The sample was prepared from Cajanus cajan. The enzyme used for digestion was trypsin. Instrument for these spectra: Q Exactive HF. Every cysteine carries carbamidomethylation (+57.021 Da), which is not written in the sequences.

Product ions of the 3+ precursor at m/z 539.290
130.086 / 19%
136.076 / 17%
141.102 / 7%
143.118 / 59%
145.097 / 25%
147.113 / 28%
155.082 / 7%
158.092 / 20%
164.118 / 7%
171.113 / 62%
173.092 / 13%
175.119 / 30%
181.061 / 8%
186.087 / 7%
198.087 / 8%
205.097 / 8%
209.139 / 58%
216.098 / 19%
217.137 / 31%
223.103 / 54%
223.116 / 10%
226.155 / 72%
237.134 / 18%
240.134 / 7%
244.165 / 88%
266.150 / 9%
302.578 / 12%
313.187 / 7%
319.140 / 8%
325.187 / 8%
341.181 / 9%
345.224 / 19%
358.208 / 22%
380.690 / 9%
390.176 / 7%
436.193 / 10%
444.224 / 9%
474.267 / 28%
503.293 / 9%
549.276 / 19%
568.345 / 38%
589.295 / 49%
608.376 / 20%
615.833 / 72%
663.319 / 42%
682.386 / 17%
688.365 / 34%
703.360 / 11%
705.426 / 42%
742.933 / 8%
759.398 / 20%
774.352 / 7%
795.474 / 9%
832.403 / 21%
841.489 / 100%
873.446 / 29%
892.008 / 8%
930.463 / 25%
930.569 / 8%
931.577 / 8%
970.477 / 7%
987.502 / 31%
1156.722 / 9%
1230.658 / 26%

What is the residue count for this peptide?
16 residues long.

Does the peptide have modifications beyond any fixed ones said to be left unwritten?
No modification to report.

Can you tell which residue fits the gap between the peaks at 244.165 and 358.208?
Peak-to-peak difference 114.043; matches asparagine (N), residue mass 114.043.

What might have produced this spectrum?
1. VASQPGSGHLNPLNPK (0.99)

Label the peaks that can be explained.
m/z 244.165: y2+
m/z 226.155: y2-H2O+
m/z 615.833: y12++
m/z 171.113: b2+
m/z 143.118: a2+
m/z 568.345: y5+
m/z 147.113: y1+
m/z 1230.658: y12+
m/z 358.208: y3+
m/z 130.086: y1-NH3+
m/z 549.276: int. PGSGHL
m/z 682.386: y6+
m/z 436.193: int. PGSGH
m/z 795.474: y7+
m/z 341.181: y3-NH3+
m/z 325.187: int. LNP
m/z 240.134: b3-H2O+

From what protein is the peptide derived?
Beta-hexosaminidase (KK1_043506, A0A151QYX5), residues 298 to 313; number of other genes with the same peptide: 1.

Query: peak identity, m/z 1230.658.
The ion y12+ accounts for m/z 1230.658: the last 12 residues (PGSGHLNPLNPK), charge 1+.

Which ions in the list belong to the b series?
b2.